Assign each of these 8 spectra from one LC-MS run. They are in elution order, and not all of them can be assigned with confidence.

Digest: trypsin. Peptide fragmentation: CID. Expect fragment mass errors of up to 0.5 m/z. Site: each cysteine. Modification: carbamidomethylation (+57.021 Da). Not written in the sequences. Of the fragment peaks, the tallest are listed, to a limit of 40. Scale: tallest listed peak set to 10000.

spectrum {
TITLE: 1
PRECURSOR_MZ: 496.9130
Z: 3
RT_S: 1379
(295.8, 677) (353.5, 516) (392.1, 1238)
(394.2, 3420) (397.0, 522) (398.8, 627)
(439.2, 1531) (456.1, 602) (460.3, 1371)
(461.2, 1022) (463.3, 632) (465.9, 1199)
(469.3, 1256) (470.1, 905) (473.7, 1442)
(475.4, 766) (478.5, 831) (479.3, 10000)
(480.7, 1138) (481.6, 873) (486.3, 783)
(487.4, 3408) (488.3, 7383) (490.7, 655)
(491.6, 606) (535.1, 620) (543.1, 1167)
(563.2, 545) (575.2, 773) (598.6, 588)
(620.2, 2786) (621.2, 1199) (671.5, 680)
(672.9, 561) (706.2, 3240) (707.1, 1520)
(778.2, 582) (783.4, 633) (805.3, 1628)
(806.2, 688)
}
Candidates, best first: {"RQEEYYGYRPK": "99%"}
Explained intensity: 24%
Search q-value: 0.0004
Assignments: 392.1 -> y6 2+ | 397.0 -> b3-NH3 | 473.7 -> y7 2+ | 543.1 -> b4 | 563.2 -> y4 | 620.2 -> y5 | 621.2 -> y5 M+1 | 706.2 -> b5 | 707.1 -> b5 M+1 | 783.4 -> y6

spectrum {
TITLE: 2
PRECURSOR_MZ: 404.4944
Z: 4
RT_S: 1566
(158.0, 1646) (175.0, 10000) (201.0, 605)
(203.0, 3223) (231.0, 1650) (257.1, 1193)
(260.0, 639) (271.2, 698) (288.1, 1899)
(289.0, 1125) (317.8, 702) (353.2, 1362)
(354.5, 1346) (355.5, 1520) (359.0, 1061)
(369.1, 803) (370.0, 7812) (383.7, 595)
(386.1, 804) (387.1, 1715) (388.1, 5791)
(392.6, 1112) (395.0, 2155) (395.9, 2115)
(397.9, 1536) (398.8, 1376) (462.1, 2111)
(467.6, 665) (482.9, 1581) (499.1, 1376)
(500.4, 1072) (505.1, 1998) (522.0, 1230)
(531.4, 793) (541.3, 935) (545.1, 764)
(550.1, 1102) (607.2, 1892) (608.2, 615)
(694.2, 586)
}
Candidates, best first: {"KKPEAPPVKVPEAPK": "85%"}
Explained intensity: 11%
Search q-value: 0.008
Assignments: 158.0 -> y3 2+ | 257.1 -> b2 | 271.2 -> y5 2+ | 359.0 -> b10 3+ | 482.9 -> y9 2+ | 531.4 -> y10 2+ | 541.3 -> y5

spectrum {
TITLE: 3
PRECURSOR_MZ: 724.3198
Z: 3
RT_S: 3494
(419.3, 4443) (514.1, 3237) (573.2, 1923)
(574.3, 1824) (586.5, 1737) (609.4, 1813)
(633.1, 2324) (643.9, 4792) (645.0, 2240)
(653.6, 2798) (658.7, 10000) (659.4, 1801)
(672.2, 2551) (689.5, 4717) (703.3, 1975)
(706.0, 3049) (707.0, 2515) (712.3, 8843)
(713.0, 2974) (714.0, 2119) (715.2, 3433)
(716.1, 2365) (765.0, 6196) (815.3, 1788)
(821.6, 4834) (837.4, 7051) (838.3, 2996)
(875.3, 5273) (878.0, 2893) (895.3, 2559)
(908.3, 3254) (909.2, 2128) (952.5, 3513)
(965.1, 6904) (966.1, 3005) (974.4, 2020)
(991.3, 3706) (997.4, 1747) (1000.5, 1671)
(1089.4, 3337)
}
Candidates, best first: {"TAMFCFDEGSSTPGPTSGPPK": "60%"}
Assignments: 419.3 -> y9 2+ | 586.5 -> y6 | 658.7 -> b12-H2O 2+ | 837.4 -> y9 | 838.3 -> y9 M+1 | 974.4 -> a8

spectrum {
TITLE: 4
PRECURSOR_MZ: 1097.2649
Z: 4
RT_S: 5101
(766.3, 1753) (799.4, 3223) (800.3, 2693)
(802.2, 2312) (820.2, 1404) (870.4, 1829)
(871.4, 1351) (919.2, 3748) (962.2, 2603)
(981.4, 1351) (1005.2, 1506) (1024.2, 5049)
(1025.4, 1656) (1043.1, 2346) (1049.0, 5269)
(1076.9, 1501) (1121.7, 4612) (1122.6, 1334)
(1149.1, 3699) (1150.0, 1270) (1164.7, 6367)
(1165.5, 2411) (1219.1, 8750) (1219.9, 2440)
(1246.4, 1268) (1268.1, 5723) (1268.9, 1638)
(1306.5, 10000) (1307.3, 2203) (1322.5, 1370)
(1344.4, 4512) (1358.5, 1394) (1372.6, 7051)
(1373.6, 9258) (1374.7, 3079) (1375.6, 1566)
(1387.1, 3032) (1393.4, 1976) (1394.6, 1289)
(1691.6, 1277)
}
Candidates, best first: {"LNEIDFYEAFMEEPM(ox)TIPDKPNSEEEIVSFVEEHRR": "50%", "LNEIDFYEAFM(ox)EEPMTIPDKPNSEEEIVSFVEEHRR": "40%"}
Too few site-determining ions to place the modification firmly.
Assignments (top candidate): 919.2 -> y23 3+ | 962.2 -> y24 3+ | 1005.2 -> y25 3+ | 1024.2 -> b8 | 1025.4 -> b8 M+1 | 1043.1 -> y17 2+ or y26-H2O 3+ | 1049.0 -> y26 3+ | 1121.7 -> y28 3+ | 1149.1 -> y19 2+ | 1164.7 -> y29 3+ | 1219.1 -> y30 3+ | 1268.1 -> y31 3+ | 1306.5 -> y32 3+ | 1344.4 -> y33 3+ | 1373.6 -> b11 | 1374.7 -> b11 M+1 | 1387.1 -> y34 3+

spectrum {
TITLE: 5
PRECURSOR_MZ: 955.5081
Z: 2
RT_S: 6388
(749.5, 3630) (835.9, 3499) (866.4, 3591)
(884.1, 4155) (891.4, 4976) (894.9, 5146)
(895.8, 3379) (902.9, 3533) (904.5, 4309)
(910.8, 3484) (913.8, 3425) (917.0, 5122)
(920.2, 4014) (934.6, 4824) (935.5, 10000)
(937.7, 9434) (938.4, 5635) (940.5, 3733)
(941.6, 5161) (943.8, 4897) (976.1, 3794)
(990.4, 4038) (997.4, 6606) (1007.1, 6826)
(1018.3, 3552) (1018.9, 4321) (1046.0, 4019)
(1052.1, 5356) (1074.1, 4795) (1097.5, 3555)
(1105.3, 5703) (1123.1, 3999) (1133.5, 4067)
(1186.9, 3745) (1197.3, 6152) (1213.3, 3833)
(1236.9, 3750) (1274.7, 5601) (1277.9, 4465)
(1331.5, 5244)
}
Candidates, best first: {"DNVYSILAVWGLGLAYR": "90%"}
Explained intensity: 11%
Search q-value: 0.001
Assignments: 935.5 -> y8 | 1105.3 -> y10 | 1331.5 -> y12 or b12

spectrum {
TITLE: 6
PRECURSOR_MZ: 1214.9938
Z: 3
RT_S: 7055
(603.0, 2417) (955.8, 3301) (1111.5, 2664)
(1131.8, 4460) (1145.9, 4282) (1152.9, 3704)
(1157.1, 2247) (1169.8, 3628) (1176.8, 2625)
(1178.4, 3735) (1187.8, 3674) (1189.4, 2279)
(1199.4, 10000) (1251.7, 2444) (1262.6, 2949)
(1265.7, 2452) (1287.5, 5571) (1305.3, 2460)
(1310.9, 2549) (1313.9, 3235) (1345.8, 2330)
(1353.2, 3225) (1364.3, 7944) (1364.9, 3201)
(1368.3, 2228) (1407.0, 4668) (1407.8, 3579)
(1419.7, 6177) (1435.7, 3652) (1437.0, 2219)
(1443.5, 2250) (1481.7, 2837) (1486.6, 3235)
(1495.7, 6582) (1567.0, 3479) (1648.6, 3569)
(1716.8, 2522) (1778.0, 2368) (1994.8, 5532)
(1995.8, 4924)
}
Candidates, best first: {"KSPVLQYLFFLAQIPIAMSPLSNNSLFLEYAK": "60%"}
Assignments: 1407.8 -> b12 | 1437.0 -> b26 2+ | 1495.7 -> y13 or y26 2+ | 1567.0 -> b28 2+ | 1648.6 -> b14 | 1994.8 -> y18 | 1995.8 -> y18 M+1

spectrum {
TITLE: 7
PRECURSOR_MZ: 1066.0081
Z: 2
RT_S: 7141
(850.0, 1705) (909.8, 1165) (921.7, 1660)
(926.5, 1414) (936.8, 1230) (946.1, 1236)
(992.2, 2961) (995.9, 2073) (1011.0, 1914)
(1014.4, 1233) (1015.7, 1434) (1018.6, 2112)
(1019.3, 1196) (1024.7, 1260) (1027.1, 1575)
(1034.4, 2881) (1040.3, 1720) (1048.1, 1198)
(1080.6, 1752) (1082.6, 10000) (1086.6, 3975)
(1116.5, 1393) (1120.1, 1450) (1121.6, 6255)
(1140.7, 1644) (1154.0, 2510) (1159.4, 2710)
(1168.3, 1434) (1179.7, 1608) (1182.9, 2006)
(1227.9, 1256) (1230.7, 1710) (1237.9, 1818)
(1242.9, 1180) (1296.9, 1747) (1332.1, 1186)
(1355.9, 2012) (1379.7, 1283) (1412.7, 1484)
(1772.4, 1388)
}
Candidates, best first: {"DTYETNTFFFLVFDLMK": "60%"}
Assignments: 1159.4 -> y9 | 1379.7 -> b11

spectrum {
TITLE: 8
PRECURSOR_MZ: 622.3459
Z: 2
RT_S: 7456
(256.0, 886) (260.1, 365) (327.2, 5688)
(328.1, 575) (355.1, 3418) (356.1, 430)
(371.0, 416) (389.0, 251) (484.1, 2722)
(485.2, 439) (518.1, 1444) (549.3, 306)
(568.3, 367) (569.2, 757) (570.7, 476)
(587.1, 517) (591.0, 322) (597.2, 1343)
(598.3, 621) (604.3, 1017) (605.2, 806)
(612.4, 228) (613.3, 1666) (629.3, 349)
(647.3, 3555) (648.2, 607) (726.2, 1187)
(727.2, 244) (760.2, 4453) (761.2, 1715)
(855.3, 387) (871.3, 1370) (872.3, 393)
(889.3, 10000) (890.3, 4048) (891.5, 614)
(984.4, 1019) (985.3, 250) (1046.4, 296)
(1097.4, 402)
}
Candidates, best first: {"KNAAVIEEELK": "95%"}
Explained intensity: 43%
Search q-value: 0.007
Assignments: 260.1 -> y2 | 371.0 -> y3-H2O | 389.0 -> y3 | 484.1 -> b5 | 485.2 -> b5 M+1 | 518.1 -> y4 | 569.2 -> a6 | 597.2 -> b6 | 598.3 -> b6 M+1 | 613.3 -> precursor-H2O 2+ | 629.3 -> y5-H2O | 647.3 -> y5 | 648.2 -> y5 M+1 | 726.2 -> b7 | 727.2 -> b7 M+1 | 760.2 -> y6 | 761.2 -> y6 M+1 | 855.3 -> b8 | 984.4 -> b9 | 985.3 -> b9 M+1